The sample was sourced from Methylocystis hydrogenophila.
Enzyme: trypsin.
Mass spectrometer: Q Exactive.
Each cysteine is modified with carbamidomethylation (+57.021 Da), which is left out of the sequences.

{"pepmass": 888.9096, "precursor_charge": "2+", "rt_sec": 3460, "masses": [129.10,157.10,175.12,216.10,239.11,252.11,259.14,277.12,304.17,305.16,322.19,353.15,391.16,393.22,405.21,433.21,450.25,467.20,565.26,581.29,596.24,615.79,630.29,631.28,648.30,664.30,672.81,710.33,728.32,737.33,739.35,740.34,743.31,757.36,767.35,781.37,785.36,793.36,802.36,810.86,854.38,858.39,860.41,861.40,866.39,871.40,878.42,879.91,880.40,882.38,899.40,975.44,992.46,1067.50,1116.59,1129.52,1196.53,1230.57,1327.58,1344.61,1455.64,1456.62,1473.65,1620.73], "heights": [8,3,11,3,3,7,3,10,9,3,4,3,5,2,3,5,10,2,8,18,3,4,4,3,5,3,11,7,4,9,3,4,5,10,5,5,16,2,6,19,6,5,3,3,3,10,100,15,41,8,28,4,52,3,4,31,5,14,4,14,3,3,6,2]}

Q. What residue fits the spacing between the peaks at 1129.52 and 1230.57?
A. A difference of 101.05 is observed; it matches threonine (T), residue mass 101.05.

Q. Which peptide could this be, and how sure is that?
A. GVFENTHNPAEMGAFR
How sure: 99%

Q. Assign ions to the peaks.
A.
878.42  y8
992.46  y9
880.40  precursor-NH3 2+
1129.52  y10
899.40  b8
810.86  y14 2+
581.29  y5
785.36  b7
879.91  precursor-H2O 2+
1230.57  y11
1344.61  y12
672.81  y12 2+
175.12  y1
450.25  y4
757.36  a7
277.12  FE internal
737.33  y13 2+
304.17  b3
129.10  a2
565.26  y10 2+
882.38  b8-NH3
710.33  y6
252.11  HN internal
1473.65  y13
648.30  b6
391.16  FEN internal
767.35  b7-H2O
433.21  b4
781.37  y7
1196.53  b11
728.32  b14 2+
615.79  y11 2+
975.44  y9-NH3
630.29  b6-H2O
1327.58  b12
322.19  y2
353.15  NTH internal
157.10  b2
1456.62  y13-NH3
631.28  b6-NH3
305.16  y2-NH3
861.40  y8-NH3
216.10  NT internal
1455.64  b14
239.11  TH internal
405.21  a4
393.22  y3
467.20  NTHN internal
1620.73  y14

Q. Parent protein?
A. Di-heme enzyme (EHO51_13200, A0A3G8M6H7, Methylocystis rosea), residues 272 to 287; number of other genes with the same peptide: 1.